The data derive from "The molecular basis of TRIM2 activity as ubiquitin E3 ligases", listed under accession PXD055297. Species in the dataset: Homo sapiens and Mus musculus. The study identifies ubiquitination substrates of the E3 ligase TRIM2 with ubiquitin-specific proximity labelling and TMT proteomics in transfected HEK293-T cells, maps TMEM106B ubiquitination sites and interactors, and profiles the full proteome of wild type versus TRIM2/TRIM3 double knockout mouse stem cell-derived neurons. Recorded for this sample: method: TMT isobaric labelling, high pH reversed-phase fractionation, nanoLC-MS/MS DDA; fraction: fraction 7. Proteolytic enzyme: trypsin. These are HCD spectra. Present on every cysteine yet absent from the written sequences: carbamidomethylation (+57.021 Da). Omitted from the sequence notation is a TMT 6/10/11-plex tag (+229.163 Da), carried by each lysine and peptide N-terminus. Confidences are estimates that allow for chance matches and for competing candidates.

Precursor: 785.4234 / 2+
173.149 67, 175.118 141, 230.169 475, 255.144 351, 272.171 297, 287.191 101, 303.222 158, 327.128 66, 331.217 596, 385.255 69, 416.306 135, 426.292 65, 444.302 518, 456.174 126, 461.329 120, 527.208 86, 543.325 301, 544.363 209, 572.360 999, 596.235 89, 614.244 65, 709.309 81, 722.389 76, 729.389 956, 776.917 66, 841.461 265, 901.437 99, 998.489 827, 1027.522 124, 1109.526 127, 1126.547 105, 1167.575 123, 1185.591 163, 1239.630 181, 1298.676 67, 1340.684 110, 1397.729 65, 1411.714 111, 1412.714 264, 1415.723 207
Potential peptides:
#1 TLQPGDGEASIPR, very strong
Modified residues: only the fixed ones; Formula: C64[13C]4H113N18[15N]O23; Calculated monoisotopic mass: 1568.8361 Da; Precursor error: -2.5 ppm; Bond coverage: 9 of 12; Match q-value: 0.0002; Protein match: Multiple epidermal growth factor-like domains protein 8 (Megf8, P60882); Residues: 1885-1897; Taxon: Mus musculus; Neutral mass: 1568.832 Da; Residues whose order the peaks leave open: G5-D6, G7-E8, A9-S10
Fragment annotation: 175.118 -> y1, 230.169 -> whole tag, 255.144 -> y2-NH3, 272.171 -> y2, 303.222 -> a1, 327.128 -> internal PGDG, 331.217 -> b1, 385.255 -> y3, 416.306 -> a2, 426.292 -> b2-H2O, 444.302 -> b2, 456.174 -> internal PGDGE, 527.208 -> internal PGDGEA, 543.325 -> y5, 544.363 -> a3, 572.360 -> b3, 729.389 -> y7, 776.917 -> prec-NH3^2+, 841.461 -> b6, 901.437 -> y9, 998.489 -> y10, 1027.522 -> b8, 1109.526 -> y11-NH3, 1126.547 -> y11, 1167.575 -> b10-H2O, 1185.591 -> b10, 1239.630 -> y12, 1298.676 -> b11